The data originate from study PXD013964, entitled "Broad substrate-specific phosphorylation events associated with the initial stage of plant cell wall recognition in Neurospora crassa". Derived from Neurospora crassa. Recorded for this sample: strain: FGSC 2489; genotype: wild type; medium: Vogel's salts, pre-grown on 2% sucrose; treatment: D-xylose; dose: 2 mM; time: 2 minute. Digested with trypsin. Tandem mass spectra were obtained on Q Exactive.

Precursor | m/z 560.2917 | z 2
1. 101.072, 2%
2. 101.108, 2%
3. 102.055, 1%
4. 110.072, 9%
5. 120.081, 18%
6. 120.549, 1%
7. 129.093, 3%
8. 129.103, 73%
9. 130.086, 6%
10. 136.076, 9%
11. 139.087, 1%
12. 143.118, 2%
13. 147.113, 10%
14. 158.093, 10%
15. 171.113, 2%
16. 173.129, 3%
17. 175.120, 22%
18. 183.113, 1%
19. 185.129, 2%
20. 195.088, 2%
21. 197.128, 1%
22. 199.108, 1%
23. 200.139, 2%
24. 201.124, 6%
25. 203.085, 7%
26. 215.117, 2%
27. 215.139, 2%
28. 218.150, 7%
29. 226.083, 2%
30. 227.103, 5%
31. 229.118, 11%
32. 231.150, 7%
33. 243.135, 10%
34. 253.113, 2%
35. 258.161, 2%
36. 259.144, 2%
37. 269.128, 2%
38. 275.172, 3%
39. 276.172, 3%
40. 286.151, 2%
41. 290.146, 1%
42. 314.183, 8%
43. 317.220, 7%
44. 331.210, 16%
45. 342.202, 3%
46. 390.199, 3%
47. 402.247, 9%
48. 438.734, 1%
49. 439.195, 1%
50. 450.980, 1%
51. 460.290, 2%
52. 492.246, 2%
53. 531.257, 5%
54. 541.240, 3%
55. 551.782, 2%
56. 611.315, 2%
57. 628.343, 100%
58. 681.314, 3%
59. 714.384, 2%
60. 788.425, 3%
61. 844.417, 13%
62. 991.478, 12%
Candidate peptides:
- KFTDPEVQR, 0.99
Mods: none; Formula: C49H78N14O16; Mass error: -2.8 ppm; Matched intensity: 50%; Backbone bonds with an ion: 5 of 8; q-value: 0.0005; From protein: Iron-sulfur cluster biogenesis chaperone, mitochondrial (hsp70-5, Q7RVX2)
Fragment assignments: 628.343 = y5; 175.120 = y1; 120.081 = imm. F; 844.417 = y7; 991.478 = y8; 229.118 = internal EV; 158.093 = y1-NH3; 402.247 = y3; 201.124 = internal EV-CO; 227.103 = internal PE; 276.172 = b2; 259.144 = b2-NH3; 101.072 = imm. Q; 611.315 = y5-NH3; 258.161 = b2-H2O; 551.782 = precursor-NH3^2; 286.151 = y2-NH3; 101.108 = a1; 492.246 = b4; 199.108 = internal PE-CO; 102.055 = imm. E